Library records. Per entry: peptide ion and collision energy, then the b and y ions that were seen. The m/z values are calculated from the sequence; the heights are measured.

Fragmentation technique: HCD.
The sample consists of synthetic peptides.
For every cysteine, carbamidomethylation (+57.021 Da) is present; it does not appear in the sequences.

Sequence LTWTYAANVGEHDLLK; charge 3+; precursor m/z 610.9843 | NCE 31
1329.68[1] <y12>
1166.62[11] <y11>
1095.58[15] <y10>
1024.54[9] <y9>
910.50[18] <y8>
811.43[52] <y7>
808.91[3] <y14 2+>
754.41[5] <y6>
736.37[2] <b6>
715.87[9] <y13 2+>
665.34[16] <y12 2+>
625.37[9] <y5>
583.81[15] <y11 2+>
548.29[24] <y10 2+>
512.77[2] <y9 2+>
488.31[9] <y4>
455.75[2] <y8 2+>
406.22[6] <y7 2+>
373.28[6] <y3>
313.19[1] <y5 2+>
260.20[9] <y2>
215.14[100] <b2>
187.14[37] <y3 2+>
147.11[26] <y1>

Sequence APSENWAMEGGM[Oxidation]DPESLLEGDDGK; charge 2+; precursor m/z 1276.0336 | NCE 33
1274.57[11] <y12>
1159.55[100] <y11>
1016.41[10] <b9>
933.45[30] <y9>
846.42[24] <y8>
756.33[16] <b7>
733.34[50] <y7>
685.29[20] <b6>
620.25[35] <y6>
499.21[23] <b5>
491.21[72] <y5>
434.19[20] <y4>
385.17[16] <b4>
319.16[25] <y3>
204.13[42] <y2>
169.10[14] <b2>
147.11[11] <y1>

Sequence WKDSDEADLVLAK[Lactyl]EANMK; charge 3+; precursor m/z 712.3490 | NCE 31
1343.65[2] <b12>
1272.61[1] <b11>
1159.53[30] <b10>
1075.58[13] <y9>
1060.46[46] <b9>
994.97[1] <b17 2+>
976.51[80] <y8>
947.37[73] <b8>
929.45[3] <b16 2+>
872.43[4] <b15 2+>
863.43[100] <y7>
853.42[1] <y15 2+>
832.35[4] <b7>
792.39[55] <y6>
761.31[14] <b6>
752.39[1] <y13 2+>
672.33[1] <b12 2+>
636.81[2] <b11 2+>
632.27[7] <b5>
592.28[59] <y5>
580.27[3] <b10 2+>
530.73[7] <b9 2+>
517.24[6] <b4>
488.76[14] <y8 2+>
474.19[23] <b8 2+>
463.23[55] <y4>
432.22[11] <y7 2+>
430.21[7] <b3>
416.68[1] <b7 2+>
396.70[11] <y6 2+>
392.20[35] <y3>
278.15[24] <y2>
158.09[4] <b2 2+>
147.11[34] <y1>

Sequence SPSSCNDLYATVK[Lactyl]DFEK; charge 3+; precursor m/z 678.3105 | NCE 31
1172.58[11] <y9>
1009.52[61] <y8>
938.48[100] <y7>
837.44[29] <y6>
738.37[56] <y5>
586.80[5] <y9 2+>
538.25[39] <y4>
519.19[2] <b5>
505.26[1] <y8 2+>
423.22[29] <y3>
419.22[13] <y6 2+>
369.69[2] <y5 2+>
359.16[7] <b4>
276.16[13] <y2>
272.12[14] <b3>
147.11[81] <y1>